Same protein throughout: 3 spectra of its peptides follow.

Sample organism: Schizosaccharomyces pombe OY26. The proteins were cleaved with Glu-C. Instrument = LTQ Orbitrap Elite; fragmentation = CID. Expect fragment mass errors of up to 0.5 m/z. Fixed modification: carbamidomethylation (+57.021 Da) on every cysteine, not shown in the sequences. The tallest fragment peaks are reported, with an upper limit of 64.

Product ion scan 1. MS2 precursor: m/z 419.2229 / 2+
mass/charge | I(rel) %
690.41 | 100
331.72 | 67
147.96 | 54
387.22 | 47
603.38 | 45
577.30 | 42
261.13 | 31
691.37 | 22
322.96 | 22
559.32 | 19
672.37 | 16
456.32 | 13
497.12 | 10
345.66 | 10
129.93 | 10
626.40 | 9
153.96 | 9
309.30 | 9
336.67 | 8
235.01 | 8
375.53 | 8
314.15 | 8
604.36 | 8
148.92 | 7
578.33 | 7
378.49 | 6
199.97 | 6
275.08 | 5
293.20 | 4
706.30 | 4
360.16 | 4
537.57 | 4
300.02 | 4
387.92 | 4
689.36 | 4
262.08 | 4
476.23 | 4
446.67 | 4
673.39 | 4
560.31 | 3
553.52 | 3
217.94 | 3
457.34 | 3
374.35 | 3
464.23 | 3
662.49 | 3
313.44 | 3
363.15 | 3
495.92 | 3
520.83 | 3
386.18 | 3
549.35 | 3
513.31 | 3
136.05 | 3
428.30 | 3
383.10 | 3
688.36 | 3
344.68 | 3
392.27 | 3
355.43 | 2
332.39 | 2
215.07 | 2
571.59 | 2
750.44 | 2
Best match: SM(ox)KTIIE
Chance of being right: 0.99
Also possible: nothing close
Peak annotations:
147.96,y1
235.01,b2
261.13,y2
345.66,b6(2+)
363.15,b3
374.35,y3
464.23,b4
559.32,b5-H2O
577.30,b5
578.33,b5 isotope
603.38,y5
604.36,y5 isotope
672.37,b6-H2O
690.41,b6
691.37,b6 isotope
750.44,y6

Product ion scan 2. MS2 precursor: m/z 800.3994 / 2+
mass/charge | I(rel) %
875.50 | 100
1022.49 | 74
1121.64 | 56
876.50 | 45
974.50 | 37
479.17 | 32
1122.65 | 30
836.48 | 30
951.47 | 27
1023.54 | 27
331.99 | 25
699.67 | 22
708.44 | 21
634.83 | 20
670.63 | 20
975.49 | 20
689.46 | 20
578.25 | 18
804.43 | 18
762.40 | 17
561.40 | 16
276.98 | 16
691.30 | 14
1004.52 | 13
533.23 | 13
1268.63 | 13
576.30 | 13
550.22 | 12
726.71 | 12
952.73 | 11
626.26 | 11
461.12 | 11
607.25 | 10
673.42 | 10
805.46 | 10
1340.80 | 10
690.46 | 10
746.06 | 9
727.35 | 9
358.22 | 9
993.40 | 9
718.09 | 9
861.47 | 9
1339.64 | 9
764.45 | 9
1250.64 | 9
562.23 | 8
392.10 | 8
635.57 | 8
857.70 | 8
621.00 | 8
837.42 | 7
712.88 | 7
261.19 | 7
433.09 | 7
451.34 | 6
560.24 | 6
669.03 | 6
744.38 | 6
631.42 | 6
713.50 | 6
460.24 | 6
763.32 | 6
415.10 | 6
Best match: SDEFVADKTKFALE
Chance of being right: 0.99
Also possible: nothing close
Peak annotations:
261.19,y2
331.99,b3 or y3
451.34,a4
461.12,b4-H2O
479.17,b4 or y4
550.22,a5
560.24,b5-H2O
561.40,y10(2+) or b10(2+)
578.25,b5
607.25,y5
631.42,b6-H2O
634.83,y11(2+) or b11(2+)
708.44,y6
764.45,b7
836.48,y7
837.42,y7 isotope
951.47,y8
993.40,b9
1004.52,y9-H2O
1022.49,y9
1023.54,y9 isotope
1121.64,y10
1122.65,y10 isotope
1250.64,b11-H2O or y11-H2O
1268.63,b11 or y11
1339.64,b12

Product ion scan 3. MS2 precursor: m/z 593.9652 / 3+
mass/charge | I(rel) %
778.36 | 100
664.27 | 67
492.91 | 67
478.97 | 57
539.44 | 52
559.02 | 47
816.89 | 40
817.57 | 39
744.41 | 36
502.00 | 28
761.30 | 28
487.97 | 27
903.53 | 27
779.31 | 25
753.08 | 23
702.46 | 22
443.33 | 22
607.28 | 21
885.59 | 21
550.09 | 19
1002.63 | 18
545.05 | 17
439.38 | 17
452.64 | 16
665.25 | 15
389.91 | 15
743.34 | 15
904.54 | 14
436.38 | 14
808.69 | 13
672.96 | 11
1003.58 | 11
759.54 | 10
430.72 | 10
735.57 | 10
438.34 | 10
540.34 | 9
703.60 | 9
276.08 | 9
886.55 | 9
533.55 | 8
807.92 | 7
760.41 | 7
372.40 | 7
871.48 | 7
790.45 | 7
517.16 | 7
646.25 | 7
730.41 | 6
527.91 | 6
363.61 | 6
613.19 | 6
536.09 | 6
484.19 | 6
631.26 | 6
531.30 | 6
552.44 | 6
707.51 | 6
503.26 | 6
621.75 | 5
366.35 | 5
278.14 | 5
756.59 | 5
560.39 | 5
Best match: GLRVIYGGSVNGGNCKE
Chance of being right: 0.99
Also possible: nothing close
Peak annotations:
276.08,y2
389.91,y7(2+)
439.38,y8(2+)
443.33,b9-H2O(2+)
492.91,b10-H2O(2+)
502.00,b10(2+)
539.44,b5
540.34,b5 isotope
559.02,b11(2+)
607.28,y5
621.75,y12(2+)
646.25,y6-H2O
664.27,y6
665.25,y6 isotope
672.96,b14(2+)
702.46,b6
703.60,b6 isotope
753.08,b15(2+)
759.54,b7
761.30,y7-NH3
778.36,y7
779.31,y7 isotope
807.92,b16-H2O(2+)
816.89,b16(2+)
903.53,b9
904.54,b9 isotope
1002.63,b10
1003.58,b10 isotope

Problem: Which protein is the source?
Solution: Triosephosphate isomerase (tpi1, P07669).

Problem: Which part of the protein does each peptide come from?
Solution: SMKTIIE (19-25), SDEFVADKTKFALE (105-118), GLRVIYGGSVNGGNCKE (203-219).

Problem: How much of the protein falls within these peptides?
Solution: 38 of 249 residues covered (15%).